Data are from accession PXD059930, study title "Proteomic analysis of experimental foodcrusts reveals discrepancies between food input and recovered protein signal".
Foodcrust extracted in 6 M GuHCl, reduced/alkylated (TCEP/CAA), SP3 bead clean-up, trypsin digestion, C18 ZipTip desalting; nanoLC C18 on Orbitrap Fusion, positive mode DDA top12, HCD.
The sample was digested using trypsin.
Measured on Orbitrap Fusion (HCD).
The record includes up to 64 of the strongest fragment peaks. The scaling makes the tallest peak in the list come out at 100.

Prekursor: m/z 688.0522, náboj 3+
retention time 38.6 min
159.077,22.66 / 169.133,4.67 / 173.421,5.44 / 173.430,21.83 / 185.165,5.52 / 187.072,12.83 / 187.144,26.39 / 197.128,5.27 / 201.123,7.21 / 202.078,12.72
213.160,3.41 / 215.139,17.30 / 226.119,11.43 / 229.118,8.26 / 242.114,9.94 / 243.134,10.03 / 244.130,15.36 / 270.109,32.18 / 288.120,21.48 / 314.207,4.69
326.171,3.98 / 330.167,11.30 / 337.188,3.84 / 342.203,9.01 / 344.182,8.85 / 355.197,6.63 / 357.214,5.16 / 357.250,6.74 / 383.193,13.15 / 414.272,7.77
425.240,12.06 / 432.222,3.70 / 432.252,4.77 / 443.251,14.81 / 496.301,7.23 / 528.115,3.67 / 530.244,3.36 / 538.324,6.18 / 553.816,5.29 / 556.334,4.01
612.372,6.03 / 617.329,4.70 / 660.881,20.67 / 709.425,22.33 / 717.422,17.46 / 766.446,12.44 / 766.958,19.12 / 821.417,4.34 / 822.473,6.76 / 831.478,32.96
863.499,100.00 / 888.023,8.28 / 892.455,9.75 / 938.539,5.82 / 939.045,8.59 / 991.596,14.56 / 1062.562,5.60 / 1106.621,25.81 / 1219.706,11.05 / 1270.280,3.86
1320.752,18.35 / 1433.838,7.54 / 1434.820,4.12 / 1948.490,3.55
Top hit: DATIEVITLDKPGPPTGPIK
Estimated confidence: 99%
Calculated mass: 2061.1358 Da | Precursor error: -0.5 ppm | Bond coverage: 15 of 19
Identified fragments: 863.50 is y9+ | 831.48 is y16++ | 270.11 is b3-H2O+ | 187.14 is internal-TI-CO | 1106.62 is y11+ | 159.08 is a2+ | 709.43 is y7+ | 288.12 is b3+ | 660.88 is y13++ | 766.96 is y15++ | 1320.75 is y13+ | 717.42 is y14++ | 215.14 is internal-TI | 244.13 is internal-DK | 443.25 is internal-TIEV | 991.60 is y10+ | 383.19 is b4-H2O+ | 187.07 is b2+ | 766.45 is y8+ | 330.17 is internal-TLD | 1219.71 is y12+ | 243.13 is internal-IE | 342.20 is internal-IEV | 344.18 is internal-TIE | 939.05 is y18++ isotope | 888.02 is y17++ | 229.12 is internal-EV | 414.27 is y4+ | 1433.84 is y14+ | 496.30 is y10++ | 201.12 is internal-EV-CO | 822.47 is y16-H2O++ | 357.25 is y3+ | 612.37 is y6+ | 938.54 is y18++ | 185.17 is internal-VI-CO | 553.82 is y11++ | 197.13 is internal-TI-H2O | 357.21 is internal-LDK | 432.25 is y9++ | 314.21 is internal-VIT | 326.17 is internal-TIE-H2O | 213.16 is internal-VI | 530.24 is b5+